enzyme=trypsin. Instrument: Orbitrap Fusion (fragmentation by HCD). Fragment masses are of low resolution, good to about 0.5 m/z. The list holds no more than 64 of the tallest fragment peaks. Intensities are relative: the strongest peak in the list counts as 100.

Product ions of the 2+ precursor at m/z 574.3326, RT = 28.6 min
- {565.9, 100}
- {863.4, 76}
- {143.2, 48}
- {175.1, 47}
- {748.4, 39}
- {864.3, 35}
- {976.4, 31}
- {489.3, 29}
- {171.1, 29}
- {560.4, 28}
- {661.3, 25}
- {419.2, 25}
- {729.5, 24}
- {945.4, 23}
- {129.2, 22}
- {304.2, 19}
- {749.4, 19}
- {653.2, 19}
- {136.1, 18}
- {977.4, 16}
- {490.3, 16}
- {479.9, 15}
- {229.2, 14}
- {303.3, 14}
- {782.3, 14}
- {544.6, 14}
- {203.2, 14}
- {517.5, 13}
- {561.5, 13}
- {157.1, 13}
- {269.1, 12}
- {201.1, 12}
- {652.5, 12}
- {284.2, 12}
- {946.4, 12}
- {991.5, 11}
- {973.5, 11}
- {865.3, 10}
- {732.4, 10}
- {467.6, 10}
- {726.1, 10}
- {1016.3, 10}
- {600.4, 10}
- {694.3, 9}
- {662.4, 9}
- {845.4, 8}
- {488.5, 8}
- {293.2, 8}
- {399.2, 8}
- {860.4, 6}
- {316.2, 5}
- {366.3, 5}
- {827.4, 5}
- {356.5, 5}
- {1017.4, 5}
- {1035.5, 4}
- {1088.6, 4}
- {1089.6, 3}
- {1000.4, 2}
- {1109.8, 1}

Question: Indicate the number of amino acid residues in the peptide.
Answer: Residue count: 9.

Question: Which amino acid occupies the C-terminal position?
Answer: Arginine (R).

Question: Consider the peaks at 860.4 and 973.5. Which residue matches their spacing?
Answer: A gap of 113.1 fits leucine or isoleucine (L/I), residue mass 113.1.

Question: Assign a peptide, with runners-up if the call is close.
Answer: RFDEAIKLR
Chance of being right: 99%
Competing matches: nothing close

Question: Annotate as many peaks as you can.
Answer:
* 175.1 = y1+
* 419.2 = b3+
* 729.5 = y6+
* 129.2 = a1+
* 304.2 = b2+
* 157.1 = y1-H2O+
* 991.5 = y8+
* 973.5 = b8+
* 732.4 = b6+
* 600.4 = y5+
* 399.2 = y3-NH3+
* 860.4 = b7+
* 827.4 = y7-NH3+
* 356.5 = y6-H2O++

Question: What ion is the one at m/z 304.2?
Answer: The peak at m/z 304.2 comes from b2+, that is, the first 2 residues (RF), charge 1+.

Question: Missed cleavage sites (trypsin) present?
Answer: 2, on the C-terminal side of R1 and K7.